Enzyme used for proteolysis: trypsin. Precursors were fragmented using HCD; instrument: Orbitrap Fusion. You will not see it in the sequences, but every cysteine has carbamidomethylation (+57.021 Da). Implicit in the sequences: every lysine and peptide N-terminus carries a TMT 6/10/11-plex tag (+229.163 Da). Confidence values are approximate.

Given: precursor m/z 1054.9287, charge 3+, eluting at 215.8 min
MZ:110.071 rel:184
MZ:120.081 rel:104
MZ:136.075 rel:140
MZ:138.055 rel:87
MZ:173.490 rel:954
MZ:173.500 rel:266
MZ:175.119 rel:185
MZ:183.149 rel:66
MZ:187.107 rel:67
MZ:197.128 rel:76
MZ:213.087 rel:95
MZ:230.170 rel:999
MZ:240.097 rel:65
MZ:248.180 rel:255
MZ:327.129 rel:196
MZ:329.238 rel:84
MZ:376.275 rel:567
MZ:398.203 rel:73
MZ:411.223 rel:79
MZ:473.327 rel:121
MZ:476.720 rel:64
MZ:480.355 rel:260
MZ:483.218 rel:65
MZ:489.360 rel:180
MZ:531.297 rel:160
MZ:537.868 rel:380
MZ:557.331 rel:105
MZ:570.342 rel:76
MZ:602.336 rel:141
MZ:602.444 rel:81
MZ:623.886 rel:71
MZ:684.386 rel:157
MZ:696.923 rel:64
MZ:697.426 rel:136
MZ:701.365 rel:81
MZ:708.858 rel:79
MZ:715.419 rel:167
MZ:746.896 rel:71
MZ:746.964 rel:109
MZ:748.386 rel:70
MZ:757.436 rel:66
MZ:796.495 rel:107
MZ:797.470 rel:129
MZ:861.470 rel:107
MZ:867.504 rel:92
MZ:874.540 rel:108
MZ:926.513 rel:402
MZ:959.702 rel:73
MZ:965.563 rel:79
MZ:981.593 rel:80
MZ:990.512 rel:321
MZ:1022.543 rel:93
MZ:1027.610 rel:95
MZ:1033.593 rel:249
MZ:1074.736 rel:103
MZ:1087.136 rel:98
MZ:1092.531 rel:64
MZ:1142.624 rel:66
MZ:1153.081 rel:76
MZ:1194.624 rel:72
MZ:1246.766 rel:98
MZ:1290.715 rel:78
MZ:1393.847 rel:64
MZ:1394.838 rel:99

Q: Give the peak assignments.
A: y1 +K = 376.275, y2 +I = 489.360, y3 +L = 602.444, y4 +K = 959.702, y4 2+ = 480.355, y5 +D = 1074.736, y5 2+ = 537.868, y7 +GN(deam) = 1246.766, y7 2+ = 623.886, y8 +F = 1393.847, y8 2+ = 697.426, y9 2+ +V = 746.964, y10 2+ +V = 796.495, y12 2+ +GV = 874.540, y16 2+ = 1087.136, b5 = 748.386, b6 +L = 861.470, b7 +E = 990.512, b4-CH4SO = 570.342, b5-CH4SO = 684.386, b6-CH4SO = 797.470, b7-CH4SO = 926.513, parent-CH4SO 3+ = 1033.593, int PDN = 327.129, int PDNVG = 483.218, F immonium = 120.081, whole tag = 230.170, y8 iso1 = 1394.838

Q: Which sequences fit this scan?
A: GM(ox)SLNLEPDNVGVVVFGN(deam)DKLIK
Chance of being right: 98%
Also possible: none

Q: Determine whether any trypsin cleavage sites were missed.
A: Cleavage was missed after K20, for a total of 1.